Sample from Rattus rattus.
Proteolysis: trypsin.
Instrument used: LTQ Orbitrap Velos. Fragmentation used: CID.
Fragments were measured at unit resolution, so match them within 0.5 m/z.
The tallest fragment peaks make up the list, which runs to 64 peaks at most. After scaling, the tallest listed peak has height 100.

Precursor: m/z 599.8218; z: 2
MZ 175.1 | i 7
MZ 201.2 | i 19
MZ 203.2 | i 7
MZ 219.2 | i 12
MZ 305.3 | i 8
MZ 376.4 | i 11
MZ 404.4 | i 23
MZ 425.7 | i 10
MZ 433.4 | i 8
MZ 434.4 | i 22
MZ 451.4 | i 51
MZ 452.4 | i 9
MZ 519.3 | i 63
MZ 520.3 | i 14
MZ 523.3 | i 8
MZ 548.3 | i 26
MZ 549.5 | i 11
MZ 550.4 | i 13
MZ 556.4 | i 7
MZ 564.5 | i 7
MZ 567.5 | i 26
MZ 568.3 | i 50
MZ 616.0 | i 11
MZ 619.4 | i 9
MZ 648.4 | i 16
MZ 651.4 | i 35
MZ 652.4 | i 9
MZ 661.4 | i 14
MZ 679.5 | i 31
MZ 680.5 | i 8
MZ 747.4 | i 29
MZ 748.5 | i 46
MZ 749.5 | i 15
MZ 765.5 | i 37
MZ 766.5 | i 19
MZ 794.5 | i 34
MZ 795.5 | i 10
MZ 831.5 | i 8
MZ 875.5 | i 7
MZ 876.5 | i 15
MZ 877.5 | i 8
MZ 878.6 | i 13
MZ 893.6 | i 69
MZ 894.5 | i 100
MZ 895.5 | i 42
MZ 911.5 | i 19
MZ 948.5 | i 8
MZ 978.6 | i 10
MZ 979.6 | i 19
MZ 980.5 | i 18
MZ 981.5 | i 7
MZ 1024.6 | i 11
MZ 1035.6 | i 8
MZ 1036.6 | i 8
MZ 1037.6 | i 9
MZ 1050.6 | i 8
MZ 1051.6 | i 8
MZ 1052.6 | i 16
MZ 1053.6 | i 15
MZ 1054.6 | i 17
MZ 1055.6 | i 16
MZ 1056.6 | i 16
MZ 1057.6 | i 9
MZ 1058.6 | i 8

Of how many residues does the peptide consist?
It has 7 residues.

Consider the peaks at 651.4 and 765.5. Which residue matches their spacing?
Gap 114.1: asparagine (N), residue mass 114.0.

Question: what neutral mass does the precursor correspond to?
1197.629 Da, the result of (m/z minus 1.00728) times 2.

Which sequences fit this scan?
  (itraq8)-ENAEYLR - 0.95

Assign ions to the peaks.
y1 175.1; y3-H2O 433.4; b1 434.4; y3 451.4; y3 isotope 452.4; b2 548.3; b2 isotope 549.5; b3 619.4; y5 651.4; y5 isotope 652.4; y6-H2O 747.4; b4 748.5; b4 isotope 749.5; y6 765.5; y6 isotope 766.5; b5 911.5; b6 1024.6

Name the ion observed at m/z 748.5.
At m/z 748.5 the ion is b4, which denotes the first 4 residues (ENAE), charge 1+.

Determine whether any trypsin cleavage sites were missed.
It has none.

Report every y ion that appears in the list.
y1, y3, y5 and y6.